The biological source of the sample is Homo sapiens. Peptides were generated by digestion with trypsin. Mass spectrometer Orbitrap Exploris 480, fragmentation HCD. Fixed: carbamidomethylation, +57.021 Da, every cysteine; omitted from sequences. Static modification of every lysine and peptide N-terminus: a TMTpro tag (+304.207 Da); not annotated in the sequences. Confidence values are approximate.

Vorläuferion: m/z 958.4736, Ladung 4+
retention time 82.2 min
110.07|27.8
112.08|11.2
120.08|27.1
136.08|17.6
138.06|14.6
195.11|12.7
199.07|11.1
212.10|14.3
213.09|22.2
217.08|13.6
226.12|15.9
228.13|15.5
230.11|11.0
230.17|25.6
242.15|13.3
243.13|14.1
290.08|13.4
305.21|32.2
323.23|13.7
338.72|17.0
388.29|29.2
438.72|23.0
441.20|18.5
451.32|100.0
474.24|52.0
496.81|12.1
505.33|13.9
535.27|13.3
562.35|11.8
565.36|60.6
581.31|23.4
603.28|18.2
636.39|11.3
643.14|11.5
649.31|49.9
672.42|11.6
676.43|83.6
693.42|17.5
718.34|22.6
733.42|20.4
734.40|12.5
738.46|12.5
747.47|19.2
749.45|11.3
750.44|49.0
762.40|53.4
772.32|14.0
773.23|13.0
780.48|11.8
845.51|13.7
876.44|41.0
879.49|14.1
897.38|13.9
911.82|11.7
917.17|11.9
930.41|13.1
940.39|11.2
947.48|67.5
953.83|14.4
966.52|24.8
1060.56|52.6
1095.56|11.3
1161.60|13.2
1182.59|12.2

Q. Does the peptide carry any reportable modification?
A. No, nothing to report.

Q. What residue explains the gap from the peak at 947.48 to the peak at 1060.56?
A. The difference is 113.08, which corresponds to leucine or isoleucine (L/I), residue mass 113.08.

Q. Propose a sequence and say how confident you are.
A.
- DDNINALTNCITQLNLLECESESEGQNK | 99%

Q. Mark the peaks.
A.
m/z 199.07: internal ES-H2O
m/z 212.10: internal TQ-H2O
m/z 217.08: internal ES
m/z 228.13: internal NI
m/z 230.11: internal TQ
m/z 242.15: internal QL
m/z 243.13: internal LE
m/z 290.08: internal EC
m/z 305.21: intact tag
m/z 451.32: y1+
m/z 535.27: b2+
m/z 565.36: y2+
m/z 649.31: b3+
m/z 693.42: y3+
m/z 733.42: y4-NH3+
m/z 734.40: a4+
m/z 750.44: y4+
m/z 762.40: b4+
m/z 876.44: b5+
m/z 879.49: y5+
m/z 947.48: b6+
m/z 966.52: y6+
m/z 1060.56: b7+
m/z 1095.56: y7+
m/z 1161.60: b8+
m/z 1182.59: y8+

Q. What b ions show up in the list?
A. b2, b3, b4, b5, b6, b7 and b8.

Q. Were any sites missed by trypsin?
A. Missed cleavages: none.

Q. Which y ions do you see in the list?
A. y1, y2, y3, y4, y5, y6, y7 and y8.

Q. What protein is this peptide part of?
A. Transport and Golgi organization protein 1 homolog (MIA3, Q5JRA6), residues 1399 to 1426.